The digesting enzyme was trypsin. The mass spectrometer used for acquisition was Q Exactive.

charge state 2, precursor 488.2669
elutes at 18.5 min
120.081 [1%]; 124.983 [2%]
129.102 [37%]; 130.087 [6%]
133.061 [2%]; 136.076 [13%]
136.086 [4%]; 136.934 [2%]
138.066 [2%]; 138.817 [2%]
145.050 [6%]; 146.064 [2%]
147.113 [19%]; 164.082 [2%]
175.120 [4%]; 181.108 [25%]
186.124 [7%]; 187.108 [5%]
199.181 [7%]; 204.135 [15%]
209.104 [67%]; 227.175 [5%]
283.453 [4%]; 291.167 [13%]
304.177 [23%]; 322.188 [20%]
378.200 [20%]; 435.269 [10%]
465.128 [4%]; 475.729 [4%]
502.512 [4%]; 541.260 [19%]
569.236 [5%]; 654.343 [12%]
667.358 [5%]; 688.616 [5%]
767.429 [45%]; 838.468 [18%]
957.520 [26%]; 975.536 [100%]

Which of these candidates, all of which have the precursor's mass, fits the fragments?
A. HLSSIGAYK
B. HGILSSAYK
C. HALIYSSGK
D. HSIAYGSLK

Pick C, HALIYSSGK. The counts of b and y ions that match are 2 for A, 2 for B, 11 for C and 2 for D.

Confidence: firm
Fragment matches: b2+ = 209.104 | y7+ = 767.429 | y1-H2O+ = 129.102 | a2+ = 181.108 | b3-H2O+ = 304.177 | b3+ = 322.188 | y4+ = 378.200 | y5+ = 541.260 | y1+ = 147.113 | y8+ = 838.468 | y2+ = 204.135 | y3+ = 291.167 | Y immonium = 136.076 | y6+ = 654.343 | b4+ = 435.269 | y2-H2O+ = 186.124 | internal LI-CO = 199.181 | y1-NH3+ = 130.087 | y2-NH3+ = 187.108 | internal LI = 227.175 | b6-H2O+ = 667.358